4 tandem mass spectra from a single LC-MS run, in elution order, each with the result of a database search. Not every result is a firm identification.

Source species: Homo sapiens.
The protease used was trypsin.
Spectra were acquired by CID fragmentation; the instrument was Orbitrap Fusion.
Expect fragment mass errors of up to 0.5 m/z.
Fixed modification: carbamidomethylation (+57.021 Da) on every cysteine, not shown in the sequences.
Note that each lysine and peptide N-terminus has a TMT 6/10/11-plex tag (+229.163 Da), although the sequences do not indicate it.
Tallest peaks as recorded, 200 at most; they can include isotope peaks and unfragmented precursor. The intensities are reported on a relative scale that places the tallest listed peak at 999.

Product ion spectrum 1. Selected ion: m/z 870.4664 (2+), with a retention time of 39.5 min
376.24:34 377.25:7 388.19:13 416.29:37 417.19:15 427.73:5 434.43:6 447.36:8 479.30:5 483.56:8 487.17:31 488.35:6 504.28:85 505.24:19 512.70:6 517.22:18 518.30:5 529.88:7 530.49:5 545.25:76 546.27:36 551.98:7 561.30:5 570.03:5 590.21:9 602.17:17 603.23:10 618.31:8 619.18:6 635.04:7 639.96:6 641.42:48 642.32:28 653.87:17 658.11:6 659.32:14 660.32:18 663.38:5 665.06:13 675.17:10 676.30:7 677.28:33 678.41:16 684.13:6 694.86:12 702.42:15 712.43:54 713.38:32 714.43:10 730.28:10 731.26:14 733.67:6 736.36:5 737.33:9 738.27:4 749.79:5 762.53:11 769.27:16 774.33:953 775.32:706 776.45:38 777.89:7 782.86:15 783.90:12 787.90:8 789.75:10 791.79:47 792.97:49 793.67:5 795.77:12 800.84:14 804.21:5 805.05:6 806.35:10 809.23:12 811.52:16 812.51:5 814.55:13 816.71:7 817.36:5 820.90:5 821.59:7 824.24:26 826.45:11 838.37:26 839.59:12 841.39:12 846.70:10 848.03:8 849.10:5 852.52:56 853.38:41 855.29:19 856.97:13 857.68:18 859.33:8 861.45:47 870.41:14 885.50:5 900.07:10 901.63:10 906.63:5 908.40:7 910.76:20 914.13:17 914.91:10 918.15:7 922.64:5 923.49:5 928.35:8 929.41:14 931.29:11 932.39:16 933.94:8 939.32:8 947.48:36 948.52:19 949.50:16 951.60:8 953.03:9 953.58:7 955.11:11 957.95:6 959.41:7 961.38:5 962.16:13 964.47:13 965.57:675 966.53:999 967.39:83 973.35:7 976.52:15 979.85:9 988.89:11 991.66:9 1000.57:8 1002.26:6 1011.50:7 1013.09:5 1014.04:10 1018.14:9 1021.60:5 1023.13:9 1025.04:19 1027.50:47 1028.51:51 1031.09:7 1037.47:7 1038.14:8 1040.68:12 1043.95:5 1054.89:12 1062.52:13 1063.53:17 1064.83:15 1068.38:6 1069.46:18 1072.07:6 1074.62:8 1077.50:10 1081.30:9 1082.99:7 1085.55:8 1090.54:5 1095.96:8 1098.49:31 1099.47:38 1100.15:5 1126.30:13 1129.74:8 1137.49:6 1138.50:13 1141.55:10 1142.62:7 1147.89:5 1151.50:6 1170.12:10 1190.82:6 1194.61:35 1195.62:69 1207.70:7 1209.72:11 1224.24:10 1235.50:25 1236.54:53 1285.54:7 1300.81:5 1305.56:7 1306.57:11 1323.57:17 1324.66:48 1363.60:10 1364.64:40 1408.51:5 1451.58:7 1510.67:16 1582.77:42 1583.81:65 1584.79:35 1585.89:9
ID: WEGGDPGVAHQK with an M+1 precursor
Chance of being right: 99%
Fragment assignments:
376.24: y1
377.25: y1 13C
416.29: b1
504.28: y2
505.24: y2 13C
545.25: b2
546.27: b2 13C
641.42: y3
712.43: y4
713.38: y4 13C
774.33: b5
947.48: y7-H2O
948.52: y7-H2O 13C
965.57: y7
1027.50: b8
1098.49: b9
1194.61: y10
1235.50: b10

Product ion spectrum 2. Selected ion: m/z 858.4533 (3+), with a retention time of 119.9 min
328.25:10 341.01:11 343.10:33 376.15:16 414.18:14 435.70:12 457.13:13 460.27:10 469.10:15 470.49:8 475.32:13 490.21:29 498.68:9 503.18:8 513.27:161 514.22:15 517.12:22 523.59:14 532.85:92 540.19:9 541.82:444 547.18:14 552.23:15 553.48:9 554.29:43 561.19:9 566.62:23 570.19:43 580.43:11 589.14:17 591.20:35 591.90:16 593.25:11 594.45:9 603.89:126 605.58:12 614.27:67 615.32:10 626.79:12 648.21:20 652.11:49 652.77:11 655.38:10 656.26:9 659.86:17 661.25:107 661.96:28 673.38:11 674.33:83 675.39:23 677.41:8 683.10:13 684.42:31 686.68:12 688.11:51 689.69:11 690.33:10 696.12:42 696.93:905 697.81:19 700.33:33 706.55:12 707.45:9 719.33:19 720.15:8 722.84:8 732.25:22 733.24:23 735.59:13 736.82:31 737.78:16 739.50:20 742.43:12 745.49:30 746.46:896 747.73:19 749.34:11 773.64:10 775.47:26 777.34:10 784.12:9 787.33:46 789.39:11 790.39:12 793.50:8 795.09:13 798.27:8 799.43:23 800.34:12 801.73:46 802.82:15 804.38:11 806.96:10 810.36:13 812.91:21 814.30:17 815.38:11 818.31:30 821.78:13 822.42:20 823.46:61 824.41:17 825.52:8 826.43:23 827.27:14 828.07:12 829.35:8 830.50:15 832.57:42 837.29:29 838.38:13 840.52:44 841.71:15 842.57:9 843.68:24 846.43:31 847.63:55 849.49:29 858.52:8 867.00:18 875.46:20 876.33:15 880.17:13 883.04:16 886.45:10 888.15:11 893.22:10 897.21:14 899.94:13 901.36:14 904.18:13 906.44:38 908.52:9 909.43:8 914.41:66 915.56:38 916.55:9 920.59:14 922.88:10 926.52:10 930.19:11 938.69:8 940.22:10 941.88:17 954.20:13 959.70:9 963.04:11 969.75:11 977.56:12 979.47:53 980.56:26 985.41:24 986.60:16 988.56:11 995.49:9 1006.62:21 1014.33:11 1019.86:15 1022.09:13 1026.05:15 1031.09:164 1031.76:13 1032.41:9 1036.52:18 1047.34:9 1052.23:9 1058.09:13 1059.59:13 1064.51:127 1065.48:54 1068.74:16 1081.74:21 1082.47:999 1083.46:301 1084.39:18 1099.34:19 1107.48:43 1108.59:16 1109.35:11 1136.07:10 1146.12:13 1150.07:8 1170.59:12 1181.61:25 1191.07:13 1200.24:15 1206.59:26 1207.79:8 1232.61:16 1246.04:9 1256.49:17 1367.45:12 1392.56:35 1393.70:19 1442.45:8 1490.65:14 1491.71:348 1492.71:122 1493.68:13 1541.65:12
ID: TETITGFQVDAVPAN[Deamidated]GQTPIQR
Chance of being right: 95%
Fragment assignments:
513.27: y4
514.22: y4 13C
532.85: y10-H2O^2+
541.82: y10^2+
591.20: y11^2+
603.89: b9^2+
614.27: y5
615.32: y5 13C
661.25: b10^2+
674.33: b4
675.39: b4 13C
684.42: y13^2+
696.93: b11^2+
746.46: b12^2+
775.47: b5
799.43: y7
800.34: y7 13C
914.41: y8
915.56: y8 13C
979.47: b7
985.41: y9
986.60: y9 13C
1031.09: b18^2+
1064.51: y10-H2O
1082.47: y10
1083.46: y10 13C
1107.48: b8
1108.59: b8 13C
1181.61: y11
1206.59: b9
1392.56: b11
1393.70: b11 13C
1491.71: b12
1492.71: b12 13C

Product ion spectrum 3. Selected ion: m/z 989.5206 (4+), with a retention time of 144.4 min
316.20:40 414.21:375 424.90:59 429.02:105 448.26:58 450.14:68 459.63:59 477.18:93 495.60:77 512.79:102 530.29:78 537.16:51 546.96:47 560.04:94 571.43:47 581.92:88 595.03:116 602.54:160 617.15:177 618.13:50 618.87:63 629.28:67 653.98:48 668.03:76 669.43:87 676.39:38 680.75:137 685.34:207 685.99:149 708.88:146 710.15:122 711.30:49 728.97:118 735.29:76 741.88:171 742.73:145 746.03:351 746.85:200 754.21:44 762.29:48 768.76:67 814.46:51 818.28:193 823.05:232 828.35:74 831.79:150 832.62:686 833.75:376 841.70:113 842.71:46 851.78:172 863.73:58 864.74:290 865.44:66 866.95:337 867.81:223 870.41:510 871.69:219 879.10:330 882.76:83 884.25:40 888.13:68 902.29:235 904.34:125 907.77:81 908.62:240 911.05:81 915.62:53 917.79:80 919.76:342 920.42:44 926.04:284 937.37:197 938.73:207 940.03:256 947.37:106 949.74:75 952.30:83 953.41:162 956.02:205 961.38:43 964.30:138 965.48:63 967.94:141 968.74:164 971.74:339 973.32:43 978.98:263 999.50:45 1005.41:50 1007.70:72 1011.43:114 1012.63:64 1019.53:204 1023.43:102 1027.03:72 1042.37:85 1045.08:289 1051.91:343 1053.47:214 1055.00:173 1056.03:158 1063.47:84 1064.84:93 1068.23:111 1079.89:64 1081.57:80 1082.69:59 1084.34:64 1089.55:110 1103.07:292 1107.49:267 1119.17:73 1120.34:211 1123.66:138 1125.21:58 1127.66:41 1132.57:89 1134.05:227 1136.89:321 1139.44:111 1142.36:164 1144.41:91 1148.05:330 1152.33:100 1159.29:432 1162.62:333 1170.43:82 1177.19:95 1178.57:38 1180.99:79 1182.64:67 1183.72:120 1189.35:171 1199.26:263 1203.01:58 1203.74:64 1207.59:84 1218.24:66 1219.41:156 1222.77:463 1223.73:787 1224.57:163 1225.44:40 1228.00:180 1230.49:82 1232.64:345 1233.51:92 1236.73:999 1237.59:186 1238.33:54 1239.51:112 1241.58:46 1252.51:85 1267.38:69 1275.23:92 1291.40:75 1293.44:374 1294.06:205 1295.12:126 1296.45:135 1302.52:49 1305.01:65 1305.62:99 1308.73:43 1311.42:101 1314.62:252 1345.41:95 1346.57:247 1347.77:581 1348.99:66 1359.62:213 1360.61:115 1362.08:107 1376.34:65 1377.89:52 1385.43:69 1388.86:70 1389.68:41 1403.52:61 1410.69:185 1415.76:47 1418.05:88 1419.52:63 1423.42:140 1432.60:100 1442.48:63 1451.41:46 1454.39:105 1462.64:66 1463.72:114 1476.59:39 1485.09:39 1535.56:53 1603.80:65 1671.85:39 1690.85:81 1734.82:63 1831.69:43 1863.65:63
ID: IHPLENGEIHISLINGRPSADDPSPELLEFTSAR with an M+1 precursor
Chance of being right: 60%
Lower-ranked matches: IHPLENGEIHISLIN[Deamidated]GRPSADDPSPELLEFTSAR [35%]
Fragment assignments for the leading candidate:
316.20: y3-NH3
581.92: y10^2+
685.34: b10^2+
710.15: y6
711.30: y6 13C
741.88: b11^2+
870.41: b22^3+
915.62: b6-H2O
1136.89: y21^2+
1159.29: y32^3+
1162.62: y10
1232.64: b9
1233.51: b9 13C
1236.73: y23^2+
1293.44: y24^2+
1346.57: y12
1362.08: y25^2+
1734.82: y16

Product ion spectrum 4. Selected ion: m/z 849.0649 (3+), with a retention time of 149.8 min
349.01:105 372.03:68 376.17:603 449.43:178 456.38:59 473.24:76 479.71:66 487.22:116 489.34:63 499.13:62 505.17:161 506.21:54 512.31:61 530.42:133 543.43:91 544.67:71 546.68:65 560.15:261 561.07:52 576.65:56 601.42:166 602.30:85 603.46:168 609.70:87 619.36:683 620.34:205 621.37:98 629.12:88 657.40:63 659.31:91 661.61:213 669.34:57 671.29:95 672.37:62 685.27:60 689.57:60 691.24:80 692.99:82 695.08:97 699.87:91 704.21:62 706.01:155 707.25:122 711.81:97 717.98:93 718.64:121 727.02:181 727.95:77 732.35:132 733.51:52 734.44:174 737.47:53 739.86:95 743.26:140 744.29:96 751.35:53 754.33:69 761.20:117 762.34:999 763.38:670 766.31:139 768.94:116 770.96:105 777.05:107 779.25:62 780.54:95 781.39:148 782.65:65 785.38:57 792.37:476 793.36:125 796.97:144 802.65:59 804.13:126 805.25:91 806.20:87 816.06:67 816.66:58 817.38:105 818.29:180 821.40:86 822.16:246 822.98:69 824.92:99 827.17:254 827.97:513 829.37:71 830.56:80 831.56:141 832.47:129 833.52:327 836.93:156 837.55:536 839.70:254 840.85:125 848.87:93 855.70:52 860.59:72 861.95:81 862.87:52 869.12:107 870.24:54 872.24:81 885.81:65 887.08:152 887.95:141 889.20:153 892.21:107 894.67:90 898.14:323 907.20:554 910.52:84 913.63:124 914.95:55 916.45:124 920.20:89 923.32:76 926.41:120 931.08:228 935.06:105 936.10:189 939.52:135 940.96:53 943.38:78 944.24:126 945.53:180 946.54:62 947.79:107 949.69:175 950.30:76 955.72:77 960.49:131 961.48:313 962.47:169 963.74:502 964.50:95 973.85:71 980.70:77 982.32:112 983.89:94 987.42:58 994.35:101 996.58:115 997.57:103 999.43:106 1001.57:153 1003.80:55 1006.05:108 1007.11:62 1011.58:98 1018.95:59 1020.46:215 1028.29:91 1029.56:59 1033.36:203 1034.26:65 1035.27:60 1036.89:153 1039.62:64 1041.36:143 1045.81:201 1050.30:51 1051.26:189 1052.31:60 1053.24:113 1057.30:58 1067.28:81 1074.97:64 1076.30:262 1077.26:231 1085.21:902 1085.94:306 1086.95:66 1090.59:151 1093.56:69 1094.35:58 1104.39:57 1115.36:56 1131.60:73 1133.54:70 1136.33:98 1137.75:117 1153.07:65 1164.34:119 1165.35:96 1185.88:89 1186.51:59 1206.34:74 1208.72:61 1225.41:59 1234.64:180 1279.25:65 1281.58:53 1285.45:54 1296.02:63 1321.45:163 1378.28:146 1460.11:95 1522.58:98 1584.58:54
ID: GTCTLPSMEDMMNDINEK with an M+1 precursor
Chance of being right: 60%
Lower-ranked matches: GTCTLPSMEDMMN[Deamidated]DINEK [40%]
Fragment assignments for the leading candidate:
376.17: y1
505.17: y2
506.21: y2 13C
619.36: y3
620.34: y3 13C
727.02: b11^2+
732.35: y4
733.51: y4 13C
762.34: b5
792.37: b12^2+
829.37: y5-H2O
898.14: b14-H2O^2+
907.20: b14^2+
961.48: y6
962.47: y6 13C
963.74: b15^2+
1020.46: b16^2+
1085.21: b17^2+
1321.45: b10